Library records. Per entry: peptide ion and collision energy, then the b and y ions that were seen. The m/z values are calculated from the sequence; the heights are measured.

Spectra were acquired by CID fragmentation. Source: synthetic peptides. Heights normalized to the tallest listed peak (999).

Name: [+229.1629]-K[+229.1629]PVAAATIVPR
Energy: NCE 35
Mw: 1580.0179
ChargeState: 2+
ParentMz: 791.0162
idx | Product m/z | INTENSITY | Ion
1 | 272.172 | 40 | y2
2 | 371.240 | 20 | y3
3 | 463.315 | 40 | b5++
4 | 484.324 | 30 | y4
5 | 498.834 | 90 | b6++
6 | 549.358 | 330 | b7++
7 | 585.372 | 20 | y5
8 | 587.428 | 579 | b1
9 | 605.900 | 120 | b8++
10 | 655.434 | 120 | b9++
11 | 656.409 | 30 | y6
12 | 703.960 | 20 | b10++
13 | 727.446 | 30 | y7
14 | 783.549 | 20 | b3
15 | 798.483 | 30 | y8
16 | 854.586 | 40 | b4
17 | 897.552 | 20 | y9
18 | 925.624 | 30 | b5
19 | 994.604 | 999 | y10
20 | 996.661 | 60 | b6
21 | 1097.708 | 50 | b7
22 | 1210.792 | 70 | b8
23 | 1309.861 | 110 | b9
24 | 1406.914 | 20 | b10

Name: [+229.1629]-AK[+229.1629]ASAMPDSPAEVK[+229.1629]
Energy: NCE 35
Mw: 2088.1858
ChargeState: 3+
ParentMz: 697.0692
idx | Product m/z | INTENSITY | Ion
1 | 301.207 | 10 | b1
2 | 329.736 | 20 | b2++
3 | 365.255 | 20 | b3++
4 | 376.276 | 140 | y1
5 | 386.742 | 60 | y5++
6 | 408.771 | 110 | b4++
7 | 430.258 | 110 | y6++
8 | 444.289 | 290 | b5++
9 | 475.344 | 170 | y2
10 | 509.810 | 659 | b6++
11 | 536.298 | 110 | y8++
12 | 558.336 | 20 | b7++
13 | 601.818 | 30 | y9++
14 | 604.387 | 130 | y3
15 | 615.849 | 999 | b8++
16 | 637.337 | 10 | y10++
17 | 658.465 | 40 | b2
18 | 659.365 | 350 | b9++
19 | 675.424 | 200 | y4
20 | 707.892 | 10 | b10++
21 | 729.502 | 20 | b3
22 | 743.410 | 100 | b11++
23 | 772.477 | 310 | y5
24 | 807.932 | 180 | b12++
25 | 816.534 | 20 | b4
26 | 857.466 | 80 | b13++
27 | 859.509 | 370 | y6
28 | 887.571 | 80 | b5
29 | 895.000 | 30 | y13++
30 | 974.536 | 40 | y7
31 | 1018.612 | 210 | b6
32 | 1071.588 | 260 | y8
33 | 1202.629 | 10 | y9
34 | 1230.692 | 30 | b8
35 | 1317.724 | 40 | b9

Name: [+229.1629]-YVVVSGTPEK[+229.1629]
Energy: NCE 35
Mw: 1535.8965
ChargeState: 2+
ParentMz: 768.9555
idx | Product m/z | INTENSITY | Ion
1 | 376.276 | 350 | y1
2 | 393.234 | 480 | b1
3 | 492.302 | 709 | b2
4 | 505.318 | 30 | y2
5 | 591.370 | 919 | b3
6 | 602.371 | 999 | y3
7 | 690.439 | 849 | b4
8 | 703.419 | 150 | y4
9 | 760.440 | 470 | y5
10 | 777.471 | 220 | b5
11 | 834.492 | 140 | b6
12 | 847.472 | 879 | y6
13 | 935.540 | 539 | b7
14 | 946.541 | 659 | y7
15 | 1045.609 | 549 | y8
16 | 1144.677 | 340 | y9
17 | 1161.635 | 150 | b9

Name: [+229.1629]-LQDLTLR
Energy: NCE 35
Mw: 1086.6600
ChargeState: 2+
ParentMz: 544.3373
idx | Product m/z | INTENSITY | Ion
1 | 175.119 | 80 | y1
2 | 288.203 | 20 | y2
3 | 343.254 | 80 | b1
4 | 389.251 | 20 | y3
5 | 471.313 | 70 | b2
6 | 502.335 | 959 | y4
7 | 586.340 | 999 | b3
8 | 617.362 | 40 | y5
9 | 699.424 | 100 | b4
10 | 745.420 | 100 | y6
11 | 800.472 | 190 | b5
12 | 913.556 | 110 | b6

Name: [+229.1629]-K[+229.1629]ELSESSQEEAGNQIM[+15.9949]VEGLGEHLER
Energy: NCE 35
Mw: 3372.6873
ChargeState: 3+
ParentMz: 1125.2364
idx | Product m/z | INTENSITY | Ion
1 | 417.246 | 74 | y3
2 | 523.318 | 37 | b5++
3 | 554.305 | 222 | y4
4 | 587.428 | 37 | b1
5 | 674.380 | 111 | b8++
6 | 683.347 | 74 | y5
7 | 699.856 | 37 | y12++
8 | 716.471 | 74 | b2
9 | 738.901 | 185 | b9++
10 | 740.369 | 407 | y6
11 | 803.422 | 370 | b10++
12 | 829.555 | 74 | b3
13 | 838.941 | 370 | b11++
14 | 849.417 | 37 | y15++
15 | 853.453 | 111 | y7
16 | 867.452 | 111 | b12++
17 | 884.936 | 74 | y16++
18 | 910.474 | 592 | y8
19 | 916.587 | 37 | b4
20 | 924.473 | 222 | b13++
21 | 949.457 | 74 | y17++
22 | 988.502 | 518 | b14++
23 | 1039.517 | 370 | y9
24 | 1045.044 | 999 | b15++
25 | 1045.629 | 148 | b5
26 | 1078.008 | 148 | y19++
27 | 1138.585 | 222 | y10
28 | 1165.040 | 111 | y21++
29 | 1168.096 | 185 | b17++
30 | 1219.693 | 74 | b7
31 | 1229.561 | 74 | y22++
32 | 1232.618 | 555 | b18++
33 | 1261.128 | 148 | b19++
34 | 1285.620 | 370 | y11
35 | 1317.670 | 333 | b20++
36 | 1329.619 | 74 | y24++
37 | 1346.181 | 111 | b21++
38 | 1347.752 | 74 | b8
39 | 1398.705 | 185 | y12
40 | 1410.702 | 259 | b22++
41 | 1476.795 | 148 | b9
42 | 1479.232 | 296 | b23++
43 | 1526.763 | 37 | y13
44 | 1535.774 | 111 | b24++
45 | 1600.295 | 148 | b25++
46 | 1605.837 | 222 | b10
47 | 1676.874 | 185 | b11
48 | 1697.828 | 111 | y15
49 | 1768.865 | 74 | y16
50 | 1847.939 | 74 | b13

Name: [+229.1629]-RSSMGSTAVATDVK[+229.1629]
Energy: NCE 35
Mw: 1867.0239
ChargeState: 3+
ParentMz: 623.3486
idx | Product m/z | INTENSITY | Ion
1 | 237.155 | 11 | b2++
2 | 346.213 | 11 | y4++
3 | 376.276 | 397 | y1
4 | 381.732 | 11 | y5++
5 | 386.271 | 23 | b1
6 | 418.218 | 45 | b6++
7 | 431.266 | 23 | y6++
8 | 466.784 | 11 | y7++
9 | 468.742 | 114 | b7++
10 | 473.303 | 68 | b2
11 | 475.344 | 477 | y2
12 | 504.261 | 579 | b8++
13 | 517.308 | 23 | y8++
14 | 553.795 | 919 | b9++
15 | 560.335 | 91 | b3
16 | 589.335 | 999 | y10++
17 | 590.371 | 568 | y3
18 | 639.837 | 261 | b11++
19 | 654.855 | 23 | y11++
20 | 691.419 | 454 | y4
21 | 697.351 | 806 | b12++
22 | 741.887 | 45 | y13++
23 | 746.885 | 261 | b13++
24 | 748.397 | 91 | b5
25 | 762.456 | 397 | y5
26 | 835.429 | 23 | b6
27 | 861.524 | 102 | y6
28 | 932.561 | 23 | y7
29 | 936.477 | 23 | b7
30 | 1007.514 | 91 | b8
31 | 1106.583 | 57 | b9
32 | 1177.663 | 23 | y10

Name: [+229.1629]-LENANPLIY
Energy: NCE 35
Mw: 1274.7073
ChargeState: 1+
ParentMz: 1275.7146
idx | Product m/z | INTENSITY | Ion
1 | 472.297 | 40 | b2
2 | 586.340 | 60 | b3
3 | 657.377 | 90 | b4
4 | 771.420 | 470 | b5
5 | 868.473 | 70 | b6
6 | 981.557 | 400 | b7
7 | 1094.641 | 999 | b8

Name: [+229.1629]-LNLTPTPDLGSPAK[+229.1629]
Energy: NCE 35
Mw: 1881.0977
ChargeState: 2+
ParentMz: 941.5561
idx | Product m/z | INTENSITY | Ion
1 | 343.254 | 80 | b1
2 | 376.276 | 160 | y1
3 | 447.313 | 30 | y2
4 | 457.297 | 140 | b2
5 | 458.769 | 40 | y7++
6 | 507.295 | 20 | y8++
7 | 544.366 | 300 | y3
8 | 557.819 | 30 | y9++
9 | 570.381 | 300 | b3
10 | 606.345 | 40 | y10++
11 | 631.398 | 80 | y4
12 | 656.869 | 20 | y11++
13 | 671.429 | 559 | b4
14 | 688.419 | 240 | y5
15 | 713.411 | 40 | y12++
16 | 768.482 | 10 | b5
17 | 770.433 | 20 | y13++
18 | 801.503 | 509 | y6
19 | 869.529 | 210 | b6
20 | 916.530 | 40 | y7
21 | 966.582 | 20 | b7
22 | 1013.583 | 240 | y8
23 | 1081.609 | 370 | b8
24 | 1114.631 | 50 | y9
25 | 1194.693 | 100 | b9
26 | 1211.683 | 999 | y10
27 | 1251.715 | 50 | b10
28 | 1312.731 | 260 | y11
29 | 1338.747 | 120 | b11
30 | 1425.815 | 70 | y12
31 | 1506.837 | 40 | b13
32 | 1539.858 | 90 | y13